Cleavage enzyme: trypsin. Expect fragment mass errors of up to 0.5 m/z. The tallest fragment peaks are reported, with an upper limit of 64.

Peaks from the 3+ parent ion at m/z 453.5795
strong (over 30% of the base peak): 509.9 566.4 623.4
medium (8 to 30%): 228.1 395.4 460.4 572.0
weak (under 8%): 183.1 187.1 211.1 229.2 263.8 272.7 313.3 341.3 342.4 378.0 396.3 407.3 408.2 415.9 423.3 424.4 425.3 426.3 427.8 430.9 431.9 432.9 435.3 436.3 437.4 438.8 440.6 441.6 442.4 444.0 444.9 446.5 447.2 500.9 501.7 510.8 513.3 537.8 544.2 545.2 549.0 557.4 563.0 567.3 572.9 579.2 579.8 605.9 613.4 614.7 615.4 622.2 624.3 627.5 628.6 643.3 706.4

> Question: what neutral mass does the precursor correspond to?
1357.717 Da [(m/z − 1.00728) × 3].

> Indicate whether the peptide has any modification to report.
No.

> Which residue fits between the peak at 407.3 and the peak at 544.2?
The residue mass of histidine (H) is 137.1, which matches the gap of 136.9.

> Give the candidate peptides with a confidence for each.
1. INIVEFVHTMR (99%)

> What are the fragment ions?
407.3 [y3] | 544.2 [y4] | 395.4 [y6++] | 460.4 [y7++] | 509.9 [y8++] | 566.4 [y9++] | 623.4 [y10++] | 228.1 [b2] | 341.3 [b3] | 211.1 [b2-NH3] | 423.3 [b4-NH3] | 424.4 [b4-NH3 13C] | 545.2 [y4 13C]

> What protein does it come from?
protein-tyrosine-phosphatase (A0A8W8NZD5), residues 831 to 841 (other genes whose proteins hold it: 1).

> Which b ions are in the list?
b2 and b3.

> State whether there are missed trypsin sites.
Missed sites: 0.

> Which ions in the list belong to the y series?
y3, y4, y6, y7, y8, y9 and y10.